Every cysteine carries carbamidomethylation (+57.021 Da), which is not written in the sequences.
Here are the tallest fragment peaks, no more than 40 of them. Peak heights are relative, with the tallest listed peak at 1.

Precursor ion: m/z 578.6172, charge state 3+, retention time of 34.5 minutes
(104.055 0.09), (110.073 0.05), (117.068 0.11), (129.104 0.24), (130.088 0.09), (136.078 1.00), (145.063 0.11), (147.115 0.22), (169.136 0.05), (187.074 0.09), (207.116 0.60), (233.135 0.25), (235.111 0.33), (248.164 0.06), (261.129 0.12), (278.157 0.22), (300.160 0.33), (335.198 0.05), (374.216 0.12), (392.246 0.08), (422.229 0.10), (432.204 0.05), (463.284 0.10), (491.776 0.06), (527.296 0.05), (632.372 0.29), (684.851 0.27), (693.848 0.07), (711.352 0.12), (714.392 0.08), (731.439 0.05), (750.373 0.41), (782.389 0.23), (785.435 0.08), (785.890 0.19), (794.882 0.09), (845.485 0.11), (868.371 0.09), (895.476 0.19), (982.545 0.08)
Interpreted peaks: 147.115 (y_1), 248.164 (y_2), 335.198 (y_3), 422.229 (y_4), 632.372 (y_6), 731.439 (y_7), 845.485 (y_8), 982.545 (y_9), 491.776 (y_9++), 527.296 (y_10++), 684.851 (y_13++), 750.373 (y_14++), 785.890 (y_15++), 235.111 (b_2), 129.104 (y_1-H2O), 130.088 (y_1-NH3), 207.116 (a_2), 187.074 (internal GE), 104.055 (Imm-M), 110.073 (Imm-H), 136.078 (Imm-Y)
Candidates, best first:
1) YAMGEEAHNVPISSTK (near certain)
Formula: C74H116N20O26S
Precursor error: +11.9 ppm
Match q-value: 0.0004
From protein: 3-oxoacyl-[acyl-carrier-protein] synthase 2 (fabF, A0A2R7ZZI3)
Protein positions: 318-333
Organism: Carnobacterium divergens
Measured neutral mass: 1732.830 Da
Stretches of unproven order: G4-E6, P11-I12

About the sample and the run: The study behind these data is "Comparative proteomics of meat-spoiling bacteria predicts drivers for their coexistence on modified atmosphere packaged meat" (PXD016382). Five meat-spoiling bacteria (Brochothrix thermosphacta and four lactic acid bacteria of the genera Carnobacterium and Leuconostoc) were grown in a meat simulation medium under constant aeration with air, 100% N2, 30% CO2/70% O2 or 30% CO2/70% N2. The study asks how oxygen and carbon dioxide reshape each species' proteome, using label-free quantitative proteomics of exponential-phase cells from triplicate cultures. The sample: material: bacterial cells; medium: meat simulation medium; time: exponential growth phase. The protein sample was treated with trypsin for digestion. The peptide ions were fragmented by HCD; the mass spectrometer was Q Exactive HF-X.